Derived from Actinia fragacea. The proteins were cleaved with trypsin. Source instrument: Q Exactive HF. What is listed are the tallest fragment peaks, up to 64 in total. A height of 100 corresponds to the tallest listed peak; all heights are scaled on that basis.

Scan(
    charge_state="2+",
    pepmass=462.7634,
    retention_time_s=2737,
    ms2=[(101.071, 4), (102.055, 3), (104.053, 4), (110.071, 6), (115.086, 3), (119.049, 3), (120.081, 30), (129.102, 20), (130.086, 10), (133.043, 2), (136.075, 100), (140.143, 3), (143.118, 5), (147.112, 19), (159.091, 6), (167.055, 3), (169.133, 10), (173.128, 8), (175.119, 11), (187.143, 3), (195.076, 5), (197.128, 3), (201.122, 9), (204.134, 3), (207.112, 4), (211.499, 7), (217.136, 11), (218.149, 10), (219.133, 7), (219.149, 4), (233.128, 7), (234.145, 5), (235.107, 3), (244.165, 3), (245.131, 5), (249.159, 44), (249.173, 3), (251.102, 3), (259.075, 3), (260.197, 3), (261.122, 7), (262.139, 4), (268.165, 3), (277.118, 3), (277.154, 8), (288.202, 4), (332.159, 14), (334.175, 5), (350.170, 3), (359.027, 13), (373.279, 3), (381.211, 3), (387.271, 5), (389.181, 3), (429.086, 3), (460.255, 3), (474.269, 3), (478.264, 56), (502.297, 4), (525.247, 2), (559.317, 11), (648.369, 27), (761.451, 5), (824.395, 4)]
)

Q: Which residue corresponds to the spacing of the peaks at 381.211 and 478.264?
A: The step is 97.053; proline (P) has residue mass 97.053 and matches it.

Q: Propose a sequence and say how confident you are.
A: YLGIPYAK (0.99)

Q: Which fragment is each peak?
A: y1 147.112, y2 218.149, y3 381.211, y4 478.264, y6 648.369, y7 761.451, b2 277.154, b3 334.175, y1-H2O 129.102, y1-NH3 130.086, y2-NH3 201.122, y4-H2O 460.255, a2 249.159, internal YA-CO 207.112, internal PY-CO 233.128, internal YA 235.107, internal PY 261.122, internal GIP 268.165, internal PYA 332.159, Y immonium 136.075

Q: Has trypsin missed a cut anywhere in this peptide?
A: The peptide contains none.

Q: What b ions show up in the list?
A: b2 and b3.